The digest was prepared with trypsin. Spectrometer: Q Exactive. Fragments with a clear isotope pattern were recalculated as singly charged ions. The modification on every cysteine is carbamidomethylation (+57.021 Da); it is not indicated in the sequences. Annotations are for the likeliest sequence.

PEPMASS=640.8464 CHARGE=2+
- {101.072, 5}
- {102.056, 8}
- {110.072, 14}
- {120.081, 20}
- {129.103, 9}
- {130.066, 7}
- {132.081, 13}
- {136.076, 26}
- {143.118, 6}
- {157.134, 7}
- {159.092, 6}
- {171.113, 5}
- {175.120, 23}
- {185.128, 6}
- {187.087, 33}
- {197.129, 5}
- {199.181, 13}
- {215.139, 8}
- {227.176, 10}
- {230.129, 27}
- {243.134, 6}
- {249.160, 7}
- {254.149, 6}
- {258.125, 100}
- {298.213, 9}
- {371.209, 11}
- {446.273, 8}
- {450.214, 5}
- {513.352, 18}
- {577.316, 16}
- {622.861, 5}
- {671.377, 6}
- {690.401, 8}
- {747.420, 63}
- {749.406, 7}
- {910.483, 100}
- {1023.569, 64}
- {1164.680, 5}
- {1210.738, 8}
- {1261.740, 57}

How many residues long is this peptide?
The peptide has 11 residues.

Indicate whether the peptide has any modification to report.
None to report.

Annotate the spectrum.
258.125 [b2], 910.483 [y8], 1023.569 [y9], 747.420 [y7], 230.129 [a2], 136.076 [immonium Y], 175.120 [y1], 577.316 [y5], 371.209 [b3], 446.273 [y4], 690.401 [y6], 159.092 [immonium W], 143.118 [internal GL-CO], 171.113 [internal GL]

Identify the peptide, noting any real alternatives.
AWLYGLMTGLR
Confidence in the match: 99%

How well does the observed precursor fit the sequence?
The theoretical value, m/z 640.8446, yields a relative error of +2.8 ppm.

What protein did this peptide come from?
Dynein assembly factor 3, axonemal (Tb11.47.0028, Q387D1), residues 380 to 390.

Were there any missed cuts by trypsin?
None present.